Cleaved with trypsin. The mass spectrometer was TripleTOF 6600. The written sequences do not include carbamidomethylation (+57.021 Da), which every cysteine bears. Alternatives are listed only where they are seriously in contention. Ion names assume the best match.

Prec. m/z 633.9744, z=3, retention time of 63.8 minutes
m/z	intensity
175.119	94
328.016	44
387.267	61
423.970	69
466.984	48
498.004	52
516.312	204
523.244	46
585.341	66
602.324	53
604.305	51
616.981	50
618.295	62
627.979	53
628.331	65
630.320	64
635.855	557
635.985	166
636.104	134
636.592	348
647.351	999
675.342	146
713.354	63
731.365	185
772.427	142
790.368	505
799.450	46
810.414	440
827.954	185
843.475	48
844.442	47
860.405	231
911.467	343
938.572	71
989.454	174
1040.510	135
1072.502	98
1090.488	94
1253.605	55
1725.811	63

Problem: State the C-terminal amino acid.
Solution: Arginine, i.e. R.

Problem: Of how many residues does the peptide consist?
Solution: 16 residues in total.

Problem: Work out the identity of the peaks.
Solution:
y1	175.12
y3	387.27
y4	516.31
y5	647.35
y6	810.41
y7	911.47
y8	1040.51
b6	630.32
b7	731.37
b8	860.41
b9	989.45
b10	1090.49
b15	1725.81
b7-H2O	713.35
b10-H2O	1072.50
a6	602.32
p-H2O+++	627.98

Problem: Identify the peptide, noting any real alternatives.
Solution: VRDASTTEETYMEVIR
ID confidence: 0.99
Competing matches: none found

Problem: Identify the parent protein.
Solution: Octaprenyl diphosphate synthase (ispB, A0A5E6QVV3), residues 153 to 168 (shared; other genes: 22).

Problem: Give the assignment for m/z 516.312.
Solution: The peak at m/z 516.312 belongs to y4, i.e. the last 4 residues (EVIR), charge 1+.